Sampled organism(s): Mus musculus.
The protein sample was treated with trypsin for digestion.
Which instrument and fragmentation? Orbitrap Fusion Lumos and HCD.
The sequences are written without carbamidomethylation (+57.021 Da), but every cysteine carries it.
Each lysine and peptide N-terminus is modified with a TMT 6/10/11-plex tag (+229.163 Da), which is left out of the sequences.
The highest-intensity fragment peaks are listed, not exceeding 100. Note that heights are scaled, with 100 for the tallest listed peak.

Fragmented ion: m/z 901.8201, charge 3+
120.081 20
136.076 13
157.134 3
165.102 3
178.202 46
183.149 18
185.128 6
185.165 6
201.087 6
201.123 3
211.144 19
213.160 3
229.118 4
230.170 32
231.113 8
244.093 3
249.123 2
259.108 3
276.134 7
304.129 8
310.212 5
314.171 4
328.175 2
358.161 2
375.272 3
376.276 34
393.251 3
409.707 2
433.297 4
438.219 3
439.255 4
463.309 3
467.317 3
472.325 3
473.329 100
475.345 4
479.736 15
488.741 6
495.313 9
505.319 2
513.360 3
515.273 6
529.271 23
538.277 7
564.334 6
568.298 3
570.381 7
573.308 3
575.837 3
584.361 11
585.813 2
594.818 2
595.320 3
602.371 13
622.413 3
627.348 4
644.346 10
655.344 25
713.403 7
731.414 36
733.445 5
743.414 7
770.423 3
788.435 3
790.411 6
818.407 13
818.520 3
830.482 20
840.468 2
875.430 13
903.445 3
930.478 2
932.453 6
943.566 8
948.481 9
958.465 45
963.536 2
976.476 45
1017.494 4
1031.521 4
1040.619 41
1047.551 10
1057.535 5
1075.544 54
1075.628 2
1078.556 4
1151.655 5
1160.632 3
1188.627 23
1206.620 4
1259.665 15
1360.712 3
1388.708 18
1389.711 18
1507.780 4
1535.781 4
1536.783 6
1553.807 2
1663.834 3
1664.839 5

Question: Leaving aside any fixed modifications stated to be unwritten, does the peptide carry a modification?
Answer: No modifications to list.

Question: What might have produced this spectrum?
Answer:
1. PPACYGTVLAEFQPLVEEPK | very strong

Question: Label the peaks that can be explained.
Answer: y2+ (473.329), b8+ (1075.544), b7-H2O+ (958.465), b7+ (976.476), y7+ (1040.619), y4+ (731.414), y1+ (376.276), intact tag (230.170), b4+ (655.344), b9+ (1188.627), y5+ (830.482), imm(F) (120.081), internal-PL (211.144), internal-PL-CO (183.149), b11+ 13C (1389.711), b11+ (1388.708), b10+ (1259.665), y3+ (602.371), b5+ (818.407), b6+ (875.430), imm(Y) (136.076), y3-H2O+ (584.361), a8+ (1047.551), a7+ (948.481), b3+ (495.313), y6+ (943.566), y4-H2O+ (713.403), internal-FQ (276.134), a5+ (790.411), b12+ 13C (1536.783), internal-AE (201.087), internal-VL-CO (185.165), internal-LA (185.128), internal-PLV (310.212), b8-H2O+ (1057.535), b13+ 13C (1664.839), y8-NH3+ (1151.655), a12+ (1507.780), internal-VE (229.118), internal-PLVE (439.255), internal-LAE (314.171), b12+ (1535.781), a4+ (627.348), internal-LA-CO (157.134), internal-TV (201.123), a11+ (1360.712), a3+ (467.317), y8-H2O++ (575.837), b13+ (1663.834), internal-VL (213.160), internal-PLVEE (568.298), a9+ (1160.632), internal-VEE (358.161)

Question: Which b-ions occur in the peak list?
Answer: b3, b4, b5, b6, b7, b8, b9, b10, b11, b12 and b13.

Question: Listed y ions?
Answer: y1, y2, y3, y4, y5, y6 and y7.

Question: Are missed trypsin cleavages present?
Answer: No site was missed.